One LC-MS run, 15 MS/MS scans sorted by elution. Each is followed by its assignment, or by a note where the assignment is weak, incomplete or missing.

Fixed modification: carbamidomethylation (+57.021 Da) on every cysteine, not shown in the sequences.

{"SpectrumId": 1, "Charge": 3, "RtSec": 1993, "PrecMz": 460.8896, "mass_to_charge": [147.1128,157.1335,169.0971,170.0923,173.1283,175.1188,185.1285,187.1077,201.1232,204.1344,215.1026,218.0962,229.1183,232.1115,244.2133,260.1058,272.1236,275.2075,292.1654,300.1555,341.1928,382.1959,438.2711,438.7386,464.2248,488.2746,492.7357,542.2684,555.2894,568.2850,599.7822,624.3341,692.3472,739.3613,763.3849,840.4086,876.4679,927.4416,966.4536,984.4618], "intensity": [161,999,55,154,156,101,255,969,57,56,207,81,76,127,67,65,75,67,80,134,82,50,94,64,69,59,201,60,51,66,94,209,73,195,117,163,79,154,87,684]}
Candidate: NMCVIAHVDHGK (near certain)
Monoisotopic mass: 1379.6438 Da
Matched intensity: 29%
Marked peaks: y2-NH3 = 187.1077 | y1 = 147.1128 | y7 = 763.3849 | y3 = 341.1928 | a2 = 218.0962 | y8 = 876.4679 | y6 = 692.3472 | y10++ = 568.2850 | y8++ = 438.7386 | y9++ = 488.2746 | y2 = 204.1344 | y5 = 555.2894 | y7++ = 382.1959

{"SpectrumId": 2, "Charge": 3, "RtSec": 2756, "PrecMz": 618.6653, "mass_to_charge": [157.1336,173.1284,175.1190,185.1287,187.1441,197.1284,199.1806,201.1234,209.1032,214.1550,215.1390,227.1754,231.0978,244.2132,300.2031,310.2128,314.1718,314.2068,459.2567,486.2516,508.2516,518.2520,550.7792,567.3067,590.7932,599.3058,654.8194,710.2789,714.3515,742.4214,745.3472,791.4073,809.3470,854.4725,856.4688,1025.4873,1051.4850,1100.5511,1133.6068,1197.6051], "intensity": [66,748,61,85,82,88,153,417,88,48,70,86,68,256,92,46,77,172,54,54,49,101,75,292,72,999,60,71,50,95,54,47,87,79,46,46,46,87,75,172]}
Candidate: SILLTEPPM(ox)NPQQNKK (very likely)
Monoisotopic mass: 1852.9717 Da
Matched intensity: 72%
Marked peaks: y10++ = 599.3058 | a2 = 173.1284 | b2 = 201.1234 | y10-CH4SO++ = 567.3067 | b3 = 314.2068 | y10 = 1197.6051 | int IL-CO = 199.1806 | y6 = 742.4214 | int LT-H2O = 197.1284 | y9 = 1100.5511 | int IL = 227.1754 | int LT-CO = 187.1441 | y9++ = 550.7792 | y10-CH4SO = 1133.6068 | y10-NH3++ = 590.7932 | int LT = 215.1390 | int TE = 231.0978 | y11-H2O++ = 654.8194 | y12++ = 714.3515 | y7 = 856.4688

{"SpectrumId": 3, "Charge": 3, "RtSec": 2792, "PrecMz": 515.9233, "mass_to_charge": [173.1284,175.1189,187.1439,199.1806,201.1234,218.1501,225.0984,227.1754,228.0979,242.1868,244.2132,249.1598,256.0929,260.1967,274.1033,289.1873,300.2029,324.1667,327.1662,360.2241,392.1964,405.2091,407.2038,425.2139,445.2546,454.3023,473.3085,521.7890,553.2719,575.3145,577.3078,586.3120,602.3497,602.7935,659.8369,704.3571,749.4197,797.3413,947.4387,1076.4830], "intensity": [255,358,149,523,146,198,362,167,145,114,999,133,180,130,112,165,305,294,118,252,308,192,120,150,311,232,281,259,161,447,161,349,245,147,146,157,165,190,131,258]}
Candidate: SHVTQEDFELAAAK (near certain)
Monoisotopic mass: 1544.7471 Da
Matched intensity: 30%
Marked peaks: b2 = 225.0984 | b3 = 324.1667 | y5 = 473.3085 | y4 = 360.2241 | y6 = 602.3497 | y2 = 218.1501 | b7 = 797.3413 | y7 = 749.4197 | y3 = 289.1873 | b5 = 553.2719 | b4 = 425.2139 | y11-H2O++ = 602.7935 | y2-NH3 = 201.1234 | b4-H2O = 407.2038
Likely interfering peptide: LLLKENEEGLTER, 3+, precursor 515.28. Ions: y1 = 175.1189 | b2 = 227.1754 | y3 = 405.2091 | y5 = 575.3145 | y6 = 704.3571 | y8 = 947.4387 | y9 = 1076.4830

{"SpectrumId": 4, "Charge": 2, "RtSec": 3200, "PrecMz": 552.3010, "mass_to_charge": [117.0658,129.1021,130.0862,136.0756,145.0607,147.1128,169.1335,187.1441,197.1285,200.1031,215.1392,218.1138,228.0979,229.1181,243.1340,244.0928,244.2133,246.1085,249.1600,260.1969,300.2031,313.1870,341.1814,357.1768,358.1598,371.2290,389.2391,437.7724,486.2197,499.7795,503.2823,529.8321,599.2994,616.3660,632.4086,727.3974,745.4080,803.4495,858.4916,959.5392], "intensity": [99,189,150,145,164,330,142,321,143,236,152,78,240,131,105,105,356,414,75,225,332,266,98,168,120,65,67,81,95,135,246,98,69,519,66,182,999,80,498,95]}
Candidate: SGTLELNELK (near certain)
Monoisotopic mass: 1102.5870 Da
Matched intensity: 73%
Marked peaks: y6 = 745.4080 | y5 = 616.3660 | y7 = 858.4916 | b3 = 246.1085 | y1 = 147.1128 | int TL-CO = 187.1441 | y4 = 503.2823 | b3-H2O = 228.0979 | y2 = 260.1969 | y1-H2O = 129.1021 | y6-H2O = 727.3974 | int ELN = 357.1768 | b2 = 145.0607 | int TL = 215.1392 | y1-NH3 = 130.0862 | int TL-H2O = 197.1285 | y9-H2O++ = 499.7795 | int NE = 244.0928 | int LE = 243.1340 | a2 = 117.0658 | b4-H2O = 341.1814 | int ELNE = 486.2197 | y8 = 959.5392 | a3 = 218.1138 | y3 = 389.2391 | y3-H2O = 371.2290

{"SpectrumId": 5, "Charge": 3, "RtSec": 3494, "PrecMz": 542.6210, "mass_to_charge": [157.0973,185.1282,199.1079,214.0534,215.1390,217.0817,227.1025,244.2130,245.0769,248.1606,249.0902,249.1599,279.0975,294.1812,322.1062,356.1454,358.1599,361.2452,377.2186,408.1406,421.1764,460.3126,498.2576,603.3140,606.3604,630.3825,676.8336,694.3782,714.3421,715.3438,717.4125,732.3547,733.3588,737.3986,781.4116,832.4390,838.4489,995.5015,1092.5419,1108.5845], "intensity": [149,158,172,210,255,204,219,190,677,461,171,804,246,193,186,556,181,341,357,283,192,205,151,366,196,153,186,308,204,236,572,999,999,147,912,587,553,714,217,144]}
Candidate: KFTPEEISSM(ox)VLTK (near certain)
Monoisotopic mass: 1624.8382 Da
Matched intensity: 41%
Marked peaks: b6 = 732.3547 | y7 = 781.4116 | y7-CH4SO = 717.4125 | int PEE = 356.1454 | y2 = 248.1606 | b5 = 603.3140 | b3 = 377.2186 | y3 = 361.2452 | y6 = 694.3782 | y4 = 460.3126 | b6-H2O = 714.3421 | int SSM(ox)V = 421.1764 | int SSM(ox) = 322.1062 | y6-CH4SO = 630.3825

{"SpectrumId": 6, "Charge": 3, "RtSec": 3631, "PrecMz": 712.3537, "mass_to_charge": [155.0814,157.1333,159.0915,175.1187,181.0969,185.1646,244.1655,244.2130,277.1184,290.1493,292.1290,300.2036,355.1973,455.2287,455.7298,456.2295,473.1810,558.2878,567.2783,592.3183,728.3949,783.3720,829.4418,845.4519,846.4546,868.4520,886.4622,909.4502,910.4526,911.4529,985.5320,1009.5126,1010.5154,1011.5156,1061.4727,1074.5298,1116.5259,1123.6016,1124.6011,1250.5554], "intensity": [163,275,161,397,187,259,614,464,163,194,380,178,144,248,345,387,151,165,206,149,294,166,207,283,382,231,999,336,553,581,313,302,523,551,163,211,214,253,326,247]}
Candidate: AAFEGINM(ox)GATAVGTGLNAEPK (very likely)
Monoisotopic mass: 2134.0365 Da
Matched intensity: 27%
Marked peaks: y9 = 886.4622 | y2 = 244.1655 | y10 = 985.5320 | y7 = 728.3949 | y9-H2O = 868.4520 | y8 = 829.4418 | b3 = 290.1493 | y5 = 558.2878 | b11-H2O = 1061.4727 | y3-H2O = 355.1973

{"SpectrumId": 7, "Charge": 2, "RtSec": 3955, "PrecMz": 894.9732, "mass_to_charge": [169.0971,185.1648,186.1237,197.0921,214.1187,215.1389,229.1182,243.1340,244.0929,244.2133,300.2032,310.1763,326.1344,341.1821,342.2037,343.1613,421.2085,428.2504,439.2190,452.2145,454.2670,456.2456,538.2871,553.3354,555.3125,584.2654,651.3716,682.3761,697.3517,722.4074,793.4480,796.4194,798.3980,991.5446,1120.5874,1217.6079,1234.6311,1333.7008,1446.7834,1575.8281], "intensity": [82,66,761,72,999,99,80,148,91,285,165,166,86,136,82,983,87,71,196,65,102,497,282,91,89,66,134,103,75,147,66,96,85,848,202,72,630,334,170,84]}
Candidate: NVELVNEPTAAIVEYK (near certain)
Monoisotopic mass: 1787.9305 Da
Matched intensity: 89%
Marked peaks: b2 = 214.1187 | b3 = 343.1613 | y9 = 991.5446 | a2 = 186.1237 | y11 = 1234.6311 | b4 = 456.2456 | y12 = 1333.7008 | y4 = 538.2871 | y10 = 1120.5874 | y3 = 439.2190 | y13 = 1446.7834 | y2 = 310.1763 | int EL = 243.1340 | y6 = 722.4074 | int PTAA = 341.1821 | y5 = 651.3716 | int PTAAI = 454.2670 | int EL-CO = 215.1389 | int PTAAIV = 553.3354 | int NE = 244.0929 | b5 = 555.3125 | y3-H2O = 421.2085 | b3-NH3 = 326.1344 | b7 = 798.3980 | y14 = 1575.8281 | int VEL = 342.2037 | int VE = 229.1182 | b2-NH3 = 197.0921 | y11-NH3 = 1217.6079 | a4 = 428.2504 | y7 = 793.4480

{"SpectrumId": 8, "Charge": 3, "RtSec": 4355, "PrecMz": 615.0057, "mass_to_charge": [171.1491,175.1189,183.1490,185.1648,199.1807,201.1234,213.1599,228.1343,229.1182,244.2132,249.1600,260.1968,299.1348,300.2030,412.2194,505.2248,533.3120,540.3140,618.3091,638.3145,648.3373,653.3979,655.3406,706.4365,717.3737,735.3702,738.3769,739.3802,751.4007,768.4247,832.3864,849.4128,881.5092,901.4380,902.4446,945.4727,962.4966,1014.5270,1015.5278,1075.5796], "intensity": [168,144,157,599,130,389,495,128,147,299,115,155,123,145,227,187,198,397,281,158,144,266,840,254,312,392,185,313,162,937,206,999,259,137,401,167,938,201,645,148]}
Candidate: DIKPSNLLLNSDCLLK (near certain)
Monoisotopic mass: 1841.9921 Da
Matched intensity: 54%
Marked peaks: y7 = 849.4128 | y8 = 962.4966 | b7 = 768.4247 | b6 = 655.3406 | y6 = 735.3702 | a2 = 201.1234 | b8 = 881.5092 | int PSNL = 412.2194 | y7-NH3 = 832.3864 | y4 = 533.3120 | y8-NH3 = 945.4727 | b7-NH3 = 751.4007 | b6-NH3 = 638.3145 | y2 = 260.1968 | y9 = 1075.5796 | b2 = 229.1182 | y5 = 648.3373 | int NL = 228.1343 | int PSN = 299.1348

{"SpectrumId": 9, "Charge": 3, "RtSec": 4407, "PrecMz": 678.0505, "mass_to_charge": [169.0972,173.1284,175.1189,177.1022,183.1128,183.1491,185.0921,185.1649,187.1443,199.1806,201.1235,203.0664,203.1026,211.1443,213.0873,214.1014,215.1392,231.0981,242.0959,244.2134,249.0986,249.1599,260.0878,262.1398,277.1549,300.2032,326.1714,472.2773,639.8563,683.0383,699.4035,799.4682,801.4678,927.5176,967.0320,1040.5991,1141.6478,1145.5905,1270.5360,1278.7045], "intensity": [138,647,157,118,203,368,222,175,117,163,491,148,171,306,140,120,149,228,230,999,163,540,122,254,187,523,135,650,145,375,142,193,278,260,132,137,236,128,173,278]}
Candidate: VTETPLIHTIIDVQPLDK (near certain)
Monoisotopic mass: 2031.1252 Da
Matched intensity: 39%
Marked peaks: y4 = 472.2773 | a2 = 173.1284 | b2 = 201.1235 | y14++ = 801.4678 | y11 = 1278.7045 | y8 = 927.5176 | y2 = 262.1398 | y10 = 1141.6478 | b2-H2O = 183.1128 | y11++ = 639.8563 | y6 = 699.4035 | y9 = 1040.5991 | int PLD = 326.1714 | y17++ = 967.0320

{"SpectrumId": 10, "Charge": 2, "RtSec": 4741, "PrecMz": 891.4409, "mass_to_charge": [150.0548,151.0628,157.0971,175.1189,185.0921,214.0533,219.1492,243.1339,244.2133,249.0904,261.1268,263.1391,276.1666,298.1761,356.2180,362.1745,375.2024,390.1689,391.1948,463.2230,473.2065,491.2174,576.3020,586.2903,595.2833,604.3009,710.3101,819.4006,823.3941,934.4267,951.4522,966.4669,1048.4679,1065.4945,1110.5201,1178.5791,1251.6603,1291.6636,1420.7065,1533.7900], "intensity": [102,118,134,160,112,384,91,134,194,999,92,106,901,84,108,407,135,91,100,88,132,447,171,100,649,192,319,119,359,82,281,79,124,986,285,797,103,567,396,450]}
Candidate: TM(ox)LELLNQLDGFDTR (near certain)
Monoisotopic mass: 1780.8666 Da
Matched intensity: 83%
Marked peaks: b2 = 249.0904 | y9 = 1065.4945 | y2 = 276.1666 | y10 = 1178.5791 | y5 = 595.2833 | y11 = 1291.6636 | y13 = 1533.7900 | b4 = 491.2174 | b3 = 362.1745 | y12 = 1420.7065 | y7 = 823.3941 | y6 = 710.3101 | y8 = 951.4522 | b5 = 604.3009 | a5 = 576.3020 | y1 = 175.1189 | int LE = 243.1339 | b4-H2O = 473.2065 | y9-NH3 = 1048.4679 | b2-CH4SO = 185.0921 | int LEL = 356.2180 | y3 = 391.1948 | b5-H2O = 586.2903 | int M(ox)L = 261.1268 | int M(ox)LE = 390.1689 | a4 = 463.2230 | b3-CH4SO = 298.1761 | y8-NH3 = 934.4267

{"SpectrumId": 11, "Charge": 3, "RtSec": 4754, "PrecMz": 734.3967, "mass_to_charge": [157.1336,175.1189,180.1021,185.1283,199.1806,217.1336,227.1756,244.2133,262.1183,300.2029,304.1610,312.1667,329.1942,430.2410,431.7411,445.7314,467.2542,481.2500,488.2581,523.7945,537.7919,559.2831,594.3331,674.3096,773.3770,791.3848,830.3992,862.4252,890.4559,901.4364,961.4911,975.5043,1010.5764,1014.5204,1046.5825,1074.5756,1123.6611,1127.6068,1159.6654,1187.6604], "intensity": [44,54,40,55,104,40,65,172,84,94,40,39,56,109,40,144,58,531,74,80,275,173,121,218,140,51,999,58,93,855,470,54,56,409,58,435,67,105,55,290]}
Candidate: VM(ox)SRPFGVALLIAGVDETGPR (near certain)
Monoisotopic mass: 2200.1674 Da
Matched intensity: 89%
Marked peaks: y8 = 830.3992 | y9 = 901.4364 | b9++ = 481.2500 | b9 = 961.4911 | b10 = 1074.5756 | y10 = 1014.5204 | b11 = 1187.6604 | b10++ = 537.7919 | y6 = 674.3096 | y5 = 559.2831 | b8++ = 445.7314 | y7 = 773.3770 | b11++ = 594.3331 | y4 = 430.2410 | y11 = 1127.6068 | int LL-CO = 199.1806 | b8 = 890.4559 | int SRPF = 488.2581 | b11-CH4SO = 1123.6611 | int LL = 227.1756 | a10 = 1046.5825 | b10-CH4SO = 1010.5764 | y3 = 329.1942 | int AL = 185.1283 | a11 = 1159.6654 | y1 = 175.1189 | b7 = 791.3848 | int AL-CO = 157.1336 | y3-NH3 = 312.1667

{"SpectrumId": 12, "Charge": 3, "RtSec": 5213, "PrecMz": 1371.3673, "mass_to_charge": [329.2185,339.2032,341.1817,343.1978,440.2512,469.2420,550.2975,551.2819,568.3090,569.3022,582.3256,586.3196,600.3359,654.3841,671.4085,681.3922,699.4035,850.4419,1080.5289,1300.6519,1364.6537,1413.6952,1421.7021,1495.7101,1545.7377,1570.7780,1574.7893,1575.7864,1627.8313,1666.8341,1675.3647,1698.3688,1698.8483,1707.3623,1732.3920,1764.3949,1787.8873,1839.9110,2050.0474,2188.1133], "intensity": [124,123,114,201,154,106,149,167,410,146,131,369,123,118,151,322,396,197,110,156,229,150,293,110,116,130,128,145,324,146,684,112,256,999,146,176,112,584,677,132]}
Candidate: VGSITQIPILTM(ox)PNDDITHPIPDLTGYITEGQIYVDR (very likely)
Monoisotopic mass: 4111.0824 Da
Matched intensity: 64%
Marked peaks: y30++ = 1707.3623 | y18 = 2050.0474 | y16 = 1839.9110 | b6-H2O = 568.3090 | b7 = 699.4035 | b6 = 586.3196 | y14 = 1627.8313 | b7-H2O = 681.3922 | y25++ = 1421.7021 | y30-NH3++ = 1698.8483 | y24-NH3++ = 1364.6537 | int ITQ = 343.1978 | y7 = 850.4419 | b5-H2O = 440.2512 | a7 = 671.4085 | y12 = 1413.6952 | b4-H2O = 339.2032 | y27++ = 1545.7377 | y9 = 1080.5289

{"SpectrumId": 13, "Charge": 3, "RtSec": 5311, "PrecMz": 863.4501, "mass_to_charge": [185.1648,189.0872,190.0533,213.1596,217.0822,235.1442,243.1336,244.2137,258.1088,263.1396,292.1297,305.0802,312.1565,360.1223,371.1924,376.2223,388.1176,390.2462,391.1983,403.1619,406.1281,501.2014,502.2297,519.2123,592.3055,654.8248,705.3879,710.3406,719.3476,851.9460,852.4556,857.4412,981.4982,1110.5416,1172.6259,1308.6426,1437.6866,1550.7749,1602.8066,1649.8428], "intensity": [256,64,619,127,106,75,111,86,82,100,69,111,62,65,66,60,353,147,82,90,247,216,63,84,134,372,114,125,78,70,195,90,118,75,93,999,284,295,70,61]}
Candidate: VINNEFGIVEGLMTTIHATTATQK (toss-up)
Marked peaks: a2 = 185.1648 | b2 = 213.1596 | y11 = 1172.6259 | y8 = 857.4412 | y15 = 1602.8066 | y3 = 376.2223

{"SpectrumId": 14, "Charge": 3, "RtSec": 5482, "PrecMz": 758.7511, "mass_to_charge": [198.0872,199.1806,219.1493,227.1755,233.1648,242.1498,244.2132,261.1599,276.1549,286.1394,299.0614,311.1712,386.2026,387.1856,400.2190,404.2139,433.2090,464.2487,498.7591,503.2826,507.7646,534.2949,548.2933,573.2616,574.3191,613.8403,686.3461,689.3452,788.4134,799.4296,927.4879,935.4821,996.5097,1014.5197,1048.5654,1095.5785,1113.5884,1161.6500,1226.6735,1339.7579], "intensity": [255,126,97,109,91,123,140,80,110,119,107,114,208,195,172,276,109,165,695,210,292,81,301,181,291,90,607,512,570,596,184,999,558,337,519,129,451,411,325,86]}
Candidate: KGNDSALLQSVLLFVDAVQEK (near certain)
Monoisotopic mass: 2273.2267 Da
Matched intensity: 93%
Marked peaks: y8 = 935.4821 | b10-H2O++ = 498.7591 | b7 = 686.3461 | b8 = 799.4296 | y7 = 788.4134 | b10-H2O = 996.5097 | y9 = 1048.5654 | y6 = 689.3452 | b11 = 1113.5884 | y10 = 1161.6500 | b10 = 1014.5197 | b12 = 1226.6735 | b11-H2O++ = 548.2933 | b10++ = 507.7646 | y5 = 574.3191 | y3 = 404.2139 | y4 = 503.2826 | y3-H2O = 386.2026 | y3-NH3 = 387.1856 | b9 = 927.4879 | b6 = 573.2616 | b8++ = 400.2190 | b9++ = 464.2487 | b11-H2O = 1095.5785 | int LL-CO = 199.1806 | int LQ = 242.1498 | int VDA = 286.1394 | y2 = 276.1549 | int FVDA = 433.2090 | int LL = 227.1755 | int LF-CO = 233.1648 | b12++ = 613.8403 | b13 = 1339.7579 | int LF = 261.1599

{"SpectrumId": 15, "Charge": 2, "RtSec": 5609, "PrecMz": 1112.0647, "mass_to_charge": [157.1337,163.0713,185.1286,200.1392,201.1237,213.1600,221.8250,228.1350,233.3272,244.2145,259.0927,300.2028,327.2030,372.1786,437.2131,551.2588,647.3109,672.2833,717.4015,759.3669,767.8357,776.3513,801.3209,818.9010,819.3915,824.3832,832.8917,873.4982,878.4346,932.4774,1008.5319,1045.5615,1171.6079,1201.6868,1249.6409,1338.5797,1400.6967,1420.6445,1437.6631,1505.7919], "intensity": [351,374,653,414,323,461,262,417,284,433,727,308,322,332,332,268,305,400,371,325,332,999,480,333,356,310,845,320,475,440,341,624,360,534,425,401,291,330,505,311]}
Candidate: EEIDNAEFDKFVNLVLALSG (very likely)
Monoisotopic mass: 2222.1107 Da
Matched intensity: 38%
Marked peaks: b13++ = 776.3513 | b14++ = 832.8917 | b2 = 259.0927 | b12 = 1437.6631 | b7 = 801.3209 | b11 = 1338.5797 | b6 = 672.2833 | y2 = 163.0713 | b3 = 372.1786 | b13-NH3++ = 767.8357 | b12-NH3 = 1420.6445 | int VNL = 327.2030 | b14-NH3++ = 824.3832

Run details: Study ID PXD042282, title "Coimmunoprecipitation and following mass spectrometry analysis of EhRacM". The analysed material came from Entamoeba histolytica HM-1:IMSS. Proteins were digested with trypsin. Spectra from Orbitrap Fusion Lumos.